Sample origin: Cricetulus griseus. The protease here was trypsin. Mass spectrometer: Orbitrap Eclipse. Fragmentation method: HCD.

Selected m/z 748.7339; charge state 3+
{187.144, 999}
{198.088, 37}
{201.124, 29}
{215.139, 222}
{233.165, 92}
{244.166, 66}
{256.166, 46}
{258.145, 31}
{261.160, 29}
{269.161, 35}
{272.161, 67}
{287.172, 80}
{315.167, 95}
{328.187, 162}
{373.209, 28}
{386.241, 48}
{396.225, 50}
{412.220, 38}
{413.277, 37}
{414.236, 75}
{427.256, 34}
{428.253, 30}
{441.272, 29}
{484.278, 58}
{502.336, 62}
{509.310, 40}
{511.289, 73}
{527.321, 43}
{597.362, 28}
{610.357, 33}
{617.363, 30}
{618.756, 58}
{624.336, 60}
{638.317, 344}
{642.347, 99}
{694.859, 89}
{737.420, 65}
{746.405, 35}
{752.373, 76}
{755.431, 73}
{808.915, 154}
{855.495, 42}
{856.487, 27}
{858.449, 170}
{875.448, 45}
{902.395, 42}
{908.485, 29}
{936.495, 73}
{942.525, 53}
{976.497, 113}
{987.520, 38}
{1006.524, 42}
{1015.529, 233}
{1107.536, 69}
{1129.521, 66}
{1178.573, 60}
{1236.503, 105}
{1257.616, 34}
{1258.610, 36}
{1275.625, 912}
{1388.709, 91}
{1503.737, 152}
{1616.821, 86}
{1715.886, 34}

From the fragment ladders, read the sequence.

With a charge of 3+, the precursor at m/z 748.7339 amounts to 2243.180 Da as a neutral molecule.

y ladder, read from the C-terminal end, beginning with water plus a proton (19.018):
y? 502.336: +483.318 = residues left unassigned
y? 617.363: +115.027 = D
y? 746.405: +129.042 = E
y? 875.448: +129.043 = E
y? 976.497: +101.049 = T
y? 1107.536: +131.039 = M
y? 1178.573: +71.037 = A
y? 1275.625: +97.052 = P
y? 1388.709: +113.084 = L/I
y? 1503.737: +115.028 = D
y? 1616.821: +113.084 = L/I
y? 1715.886: +99.065 = V
Mass difference, last y ion to MH+: 528.30 = residues left unassigned

b ions, from the N-terminus, starting at a proton (1.007):
b2 215.139: +214.132 = a gap that could be L/I + T
b3 272.161: +57.022 = G
b4 373.209: +101.048 = T

From b 373.209, y 1715.886 and the neutral mass: 156.10 = a gap that could be R, or G + V

Together the steps give [gap 214.132]GT[gap 156.10]VLDLPAMTEED[gap 483.318], with each open stretch written as its mass. Each L may be isoleucine.

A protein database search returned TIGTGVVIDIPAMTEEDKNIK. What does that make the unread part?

214.132: TI, 214.132 by calculation
156.10: GV, 156.090 by calculation
483.318: KNIK, 483.317 by calculation
Calculated mass 2243.172 Da; observed 2243.180 Da.

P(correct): 99%
Fragment annotation: 187.144 a2, 215.139 b2, 244.166 a3, 256.166 GVV internal, 258.145 TGV internal, 272.161 b3, 315.167 GTGV internal, 328.187 VID internal, 373.209 b4, 412.220 b5-18, 427.256 VVID internal, 441.272 VIDI internal, 502.336 y4, 511.289 b6-18, 610.357 b7-18, 617.363 y5, 638.317 y11^2+, 694.859 y12^2+, 746.405 y6, 752.373 y13^2+, 808.915 y14^2+, 858.449 y15^2+, 875.448 y7, 936.495 y17^2+, 976.497 y8, 1006.524 y19-18^2+, 1015.529 y19^2+, 1107.536 y9, 1178.573 y10, 1257.616 y11-18, 1258.610 y11-17, 1275.625 y11, 1388.709 y12, 1503.737 y13, 1616.821 y14, 1715.886 y15